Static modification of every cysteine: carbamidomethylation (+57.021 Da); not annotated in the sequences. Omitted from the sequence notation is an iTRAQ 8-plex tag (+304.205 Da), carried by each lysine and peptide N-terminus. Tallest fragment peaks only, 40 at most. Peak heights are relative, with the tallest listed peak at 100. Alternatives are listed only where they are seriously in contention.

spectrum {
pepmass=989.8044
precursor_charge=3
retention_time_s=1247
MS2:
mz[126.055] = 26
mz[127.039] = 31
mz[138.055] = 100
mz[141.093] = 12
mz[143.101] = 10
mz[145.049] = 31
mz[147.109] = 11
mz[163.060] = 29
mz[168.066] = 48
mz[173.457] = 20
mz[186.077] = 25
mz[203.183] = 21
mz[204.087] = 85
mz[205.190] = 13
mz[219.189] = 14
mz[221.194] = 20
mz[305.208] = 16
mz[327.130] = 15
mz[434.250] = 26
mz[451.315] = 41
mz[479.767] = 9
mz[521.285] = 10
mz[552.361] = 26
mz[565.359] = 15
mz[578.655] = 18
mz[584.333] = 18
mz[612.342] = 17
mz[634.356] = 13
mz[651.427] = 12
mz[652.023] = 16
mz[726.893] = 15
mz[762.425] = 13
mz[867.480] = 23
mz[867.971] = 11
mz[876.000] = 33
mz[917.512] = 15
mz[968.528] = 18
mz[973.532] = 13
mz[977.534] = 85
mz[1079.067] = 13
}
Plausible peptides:
1. ESLQSHN[Glycan:HexNAc2Hex5]VTK | high
Formula: C107[13C]14H203N23[15N]2O59; Share of listed intensity explained: 57%; Backbone bonds with an ion: 6 of 9; Residues whose order the peaks leave open: L3-Q4, S5-N7
Peak identities: HexNAc fragment oxonium (138.06); HexNAc-2H2O oxonium (168.07); HexNAc-H2O oxonium (186.08); HexNAc oxonium (204.09); cleaved tag (305.21); b(1) (434.25); y(1) (451.32); b(2) (521.29); y(2) (552.36); Y0^3 (584.33); y(3) (651.43); Y1^3 (652.02); b(4) (762.43); Y0^2 (876.00); Y1^2 (977.53); Y2^2 (1079.07)

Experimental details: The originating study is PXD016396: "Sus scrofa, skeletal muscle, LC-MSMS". The sample under study is from Sus scrofa domesticus. The sample: run type: fraction series; strain: Duroc x Landrace x Large White crossbred; material: longissimus dorsi skeletal muscle; multiplexed diets: control (1.31% lysine), lysine deficiency (0.83% lysine), lysine rescue, pooled reference; fraction: 10. Enzyme used for proteolysis: trypsin. Which instrument and fragmentation? Orbitrap Fusion and HCD.